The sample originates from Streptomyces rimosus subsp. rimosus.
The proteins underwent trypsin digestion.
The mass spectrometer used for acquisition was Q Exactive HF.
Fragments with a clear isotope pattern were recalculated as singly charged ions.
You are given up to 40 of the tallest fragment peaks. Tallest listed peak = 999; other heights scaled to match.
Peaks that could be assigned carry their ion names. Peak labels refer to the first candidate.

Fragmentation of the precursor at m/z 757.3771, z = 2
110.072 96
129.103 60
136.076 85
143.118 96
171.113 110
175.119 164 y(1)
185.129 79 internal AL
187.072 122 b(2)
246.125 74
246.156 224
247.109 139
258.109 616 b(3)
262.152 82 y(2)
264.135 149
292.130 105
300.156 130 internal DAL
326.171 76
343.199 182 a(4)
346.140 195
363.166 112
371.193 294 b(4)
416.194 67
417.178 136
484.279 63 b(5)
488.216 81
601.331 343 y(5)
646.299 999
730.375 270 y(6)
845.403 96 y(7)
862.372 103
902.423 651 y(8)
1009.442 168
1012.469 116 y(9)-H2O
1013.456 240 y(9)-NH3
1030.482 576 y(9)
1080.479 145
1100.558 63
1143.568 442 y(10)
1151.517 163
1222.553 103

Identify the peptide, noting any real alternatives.
ADALLQGDEPEISR
Assignment confidence: 0.99

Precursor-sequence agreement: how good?
The theoretical value, m/z 757.3783, yields a relative error of -1.6 ppm.